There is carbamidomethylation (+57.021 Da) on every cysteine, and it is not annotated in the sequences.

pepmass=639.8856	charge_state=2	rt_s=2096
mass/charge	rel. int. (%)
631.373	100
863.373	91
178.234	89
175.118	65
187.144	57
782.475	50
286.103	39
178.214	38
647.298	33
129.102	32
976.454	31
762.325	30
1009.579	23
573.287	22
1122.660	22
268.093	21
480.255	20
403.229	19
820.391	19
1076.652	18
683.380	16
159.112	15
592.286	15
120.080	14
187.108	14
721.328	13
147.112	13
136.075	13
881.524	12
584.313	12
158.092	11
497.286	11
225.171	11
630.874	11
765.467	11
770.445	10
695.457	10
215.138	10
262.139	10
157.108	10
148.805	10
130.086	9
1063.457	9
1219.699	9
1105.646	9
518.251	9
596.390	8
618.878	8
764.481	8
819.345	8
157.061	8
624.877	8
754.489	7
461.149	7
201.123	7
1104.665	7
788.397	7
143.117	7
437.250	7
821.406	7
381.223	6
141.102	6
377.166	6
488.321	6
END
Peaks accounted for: 175.12: y1 +R, 497.29: y5, 584.31: y6 +S, 683.38: y7 +V, 881.52: y9 +VV, 1009.58: y10 +Q, 1122.66: y11 +I, 596.39: b5, 695.46: b6 +V, 782.48: b7 +S, 1104.67: b11, 157.11: y1-H2O, 158.09: y1-NH3, 480.26: y5-NH3, 1105.65: y11-NH3, 381.22: b3-NH3, 764.48: b7-H2O, 765.47: b7-NH3, 754.49: a7, 1076.65: a11, 630.87: precursor-H2O^2, 631.37: precursor-NH3^2
Potential peptides:
- RIQVVVSPPGAR: 99%
Modifications: none
Matched intensity: 36%
Cleavages seen: 7 of 11
Order taken from the database: P8-A11
Looks chimeric with: DSTITDEDIDR [z=2] - 403.23: y3, 647.30: y5, 762.33: y6, 863.37: y7, 976.45: y8

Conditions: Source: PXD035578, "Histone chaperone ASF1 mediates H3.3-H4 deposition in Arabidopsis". Origin (species): Arabidopsis thaliana. Recorded for this sample: strain: Col-0; method: IP-MS, 140 min gradient, Orbitrap. Enzymatic digestion was performed using trypsin. Fragmentation used: HCD.